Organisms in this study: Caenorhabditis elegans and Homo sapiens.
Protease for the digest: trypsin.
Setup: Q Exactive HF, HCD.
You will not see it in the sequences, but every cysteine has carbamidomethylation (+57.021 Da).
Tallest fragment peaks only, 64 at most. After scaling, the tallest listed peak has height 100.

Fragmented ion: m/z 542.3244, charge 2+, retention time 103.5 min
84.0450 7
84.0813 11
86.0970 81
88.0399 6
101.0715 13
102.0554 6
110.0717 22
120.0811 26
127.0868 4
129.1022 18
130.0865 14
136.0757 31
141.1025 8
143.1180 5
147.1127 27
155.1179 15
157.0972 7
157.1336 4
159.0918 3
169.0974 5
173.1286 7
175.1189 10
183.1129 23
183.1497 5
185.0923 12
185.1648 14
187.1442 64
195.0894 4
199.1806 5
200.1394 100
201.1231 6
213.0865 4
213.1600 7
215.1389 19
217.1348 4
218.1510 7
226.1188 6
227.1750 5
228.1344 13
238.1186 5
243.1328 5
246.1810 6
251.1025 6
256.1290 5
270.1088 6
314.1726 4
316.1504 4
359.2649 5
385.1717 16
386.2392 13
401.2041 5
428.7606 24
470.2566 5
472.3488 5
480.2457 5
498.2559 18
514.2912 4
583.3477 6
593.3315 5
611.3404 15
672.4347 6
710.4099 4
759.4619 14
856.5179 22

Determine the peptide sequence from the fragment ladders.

Precursor m/z 542.3244 at 2+ works out to 1082.634 Da neutral mass.

y ladder as read from the C-terminus, with water plus a proton (19.018) as the base:
y1 147.1127: +128.0949 = K
y2 246.1810: +99.0683 = V
y3 359.2649: +113.0839 = L/I
y4 472.3488: +113.0839 = L/I
y6 672.4347: +200.0859 = a gap that may be A + E (this step gives no order)
y7 759.4619: +87.0272 = S
y8 856.5179: +97.0560 = P
End of the y ladder to MH+: 227.12 = a gap that may be A + R, or L/I + N, or Q + V (this step gives no order)

Reading, N- to C-terminus: <227.12>PS<200.0859>LLVK (unresolved stretches are given as masses). I and L are not distinguished.

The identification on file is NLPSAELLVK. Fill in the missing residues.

NL accounts for the 227.12 gap (calc. 227.127).
AE accounts for the 200.0859 gap (calc. 200.080).
Total: 1082.634 Da calculated, 1082.634 Da from the precursor.

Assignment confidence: secure, 99%
Marked peaks:
- imm(E-H2O), 84.0450
- imm(K-NH3), 84.0813
- imm(L/I), 86.0970
- imm(E), 102.0554
- y1-H2O, 129.1022
- y1-NH3, 130.0865
- y1, 147.1127
- a2, 200.1394
- b2, 228.1344
- internal-PSA-H2O, 238.1186
- y2, 246.1810
- internal-PSA, 256.1290
- internal-AEL, 314.1726
- y3, 359.2649
- internal-PSAE, 385.1717
- internal-SAEL, 401.2041
- y8^2, 428.7606
- y4, 472.3488
- internal-PSAEL, 498.2559
- internal-PSAELL, 611.3404
- y6, 672.4347
- y7, 759.4619
- y8, 856.5179